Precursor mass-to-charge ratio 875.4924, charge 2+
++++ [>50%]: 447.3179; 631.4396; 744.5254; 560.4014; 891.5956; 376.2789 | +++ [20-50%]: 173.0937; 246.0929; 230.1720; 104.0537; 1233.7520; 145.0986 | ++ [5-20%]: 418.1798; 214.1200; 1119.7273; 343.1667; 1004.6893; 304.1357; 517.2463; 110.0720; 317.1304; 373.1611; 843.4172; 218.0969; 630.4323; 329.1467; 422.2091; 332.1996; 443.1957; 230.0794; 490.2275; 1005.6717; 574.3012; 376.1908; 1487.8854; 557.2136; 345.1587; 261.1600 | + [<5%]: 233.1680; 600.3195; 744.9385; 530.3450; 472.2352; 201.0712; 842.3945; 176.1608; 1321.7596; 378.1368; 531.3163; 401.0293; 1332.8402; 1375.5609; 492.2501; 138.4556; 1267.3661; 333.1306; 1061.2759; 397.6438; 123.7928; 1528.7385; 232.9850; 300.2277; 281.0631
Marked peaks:
| m/z | ion |
|---|---|
| 447.3179 | y2 |
| 631.4396 | y4 |
| 744.5254 | y5 |
| 560.4014 | y3 |
| 891.5956 | y6 |
| 376.2789 | y1 |
| 173.0937 | b2 |
| 246.0929 | int MN |
| 230.1720 | whole tag |
| 104.0537 | imm M |
| 1233.7520 | y9 |
| 145.0986 | a2 |
| 418.1798 | b4 |
| 214.1200 | int NV |
| 343.1667 | int NDL |
| 1004.6893 | y7 |
| 304.1357 | b3 |
| 517.2463 | b5 |
| 317.1304 | int AMN |
| 218.0969 | int MN-CO |
| 329.1467 | int VND |
| 332.1996 | int FLA |
| 443.1957 | int NVND |
| 230.0794 | int ND |
| 376.1908 | int DLF |
| 261.1600 | int LF |
| 233.1680 | int LF-CO |
Rank 1: TAMNVNDLFLAIAK[TMT6plex]
Confidence: almost certain, 99%
Mods: a TMT 6/10/11-plex tag on K14; Formula: C76[13C]4H133N18[15N]O22S; Cleavages seen: 11 of 13; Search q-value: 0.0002; Source protein: Ras-related protein Rab-5B (Rab5b, P61021); Position in protein: 166-179; Taxon: Mus musculus; Residues whose order the peaks leave open: T1-A2, N6-D7

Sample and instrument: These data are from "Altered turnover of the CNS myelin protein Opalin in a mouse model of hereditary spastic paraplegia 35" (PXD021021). Organism of origin: Mus musculus. The study asks how loss of fatty acid 2-hydroxylase (FA2H), the cause of spastic paraplegia 35, changes the protein make-up of central nervous system myelin. Brain myelin from wild-type and FA2H knockout mice aged 6, 13 and 17 months was compared by TMT-labelled quantitative proteomics. Conditions of this sample: material: brain myelin; mixed conditions: wild type and FA2H knockout at 6, 13 and 17 months. Proteins were subjected to digestion with trypsin. The measurements were made on LTQ Orbitrap Velos. Note that fragments of known charge are reported as if singly charged.